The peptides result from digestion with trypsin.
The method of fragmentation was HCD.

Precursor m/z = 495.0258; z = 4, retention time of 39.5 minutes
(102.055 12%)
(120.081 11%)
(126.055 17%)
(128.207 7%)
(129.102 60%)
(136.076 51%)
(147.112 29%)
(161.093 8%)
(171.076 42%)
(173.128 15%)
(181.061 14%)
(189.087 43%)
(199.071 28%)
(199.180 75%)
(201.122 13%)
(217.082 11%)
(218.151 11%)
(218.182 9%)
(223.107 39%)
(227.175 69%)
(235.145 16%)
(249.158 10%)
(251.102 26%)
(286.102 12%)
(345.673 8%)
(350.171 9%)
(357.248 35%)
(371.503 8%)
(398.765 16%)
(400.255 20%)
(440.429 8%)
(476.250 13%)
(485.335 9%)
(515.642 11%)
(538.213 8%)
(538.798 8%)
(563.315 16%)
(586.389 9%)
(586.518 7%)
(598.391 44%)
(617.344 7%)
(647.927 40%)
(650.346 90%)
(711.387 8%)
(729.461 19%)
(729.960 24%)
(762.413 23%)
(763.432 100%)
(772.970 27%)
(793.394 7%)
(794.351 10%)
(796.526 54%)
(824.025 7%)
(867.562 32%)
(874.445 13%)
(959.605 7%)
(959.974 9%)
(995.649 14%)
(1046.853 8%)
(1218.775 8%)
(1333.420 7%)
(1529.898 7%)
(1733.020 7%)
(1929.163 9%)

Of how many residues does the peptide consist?
Peptide length = 18 residues.

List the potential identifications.
ESDTSYVSLKAPLTKPLK [0.99]

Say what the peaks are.
102.055 -> a1, 129.102 -> y1-H2O, 136.076 -> imm Y, 147.112 -> y1, 189.087 -> a2, 199.071 -> b2-H2O, 217.082 -> b2, 350.171 -> SYV internal, 357.248 -> y3, 398.765 -> y7++, 400.255 -> SLKA internal, 485.335 -> y4, 515.642 -> y14+++, 586.389 -> y5, 598.391 -> y11++, 647.927 -> y12++, 729.461 -> y13++, 729.960 -> y13++ isotope, 772.970 -> y14++, 796.526 -> y7, 867.562 -> y8, 995.649 -> y9

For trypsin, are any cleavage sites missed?
1; cleavage was missed after K10.

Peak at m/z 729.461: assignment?
You are looking at y13++ at m/z 729.461, which corresponds to the last 13 residues (YVSLKAPLTKPLK), charge 2+.

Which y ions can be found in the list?
y1, y3, y4, y5, y7, y8, y9, y11, y12, y13 and y14.

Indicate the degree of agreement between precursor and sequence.
Against the calculated m/z of 495.0280, the error is -4.5 ppm.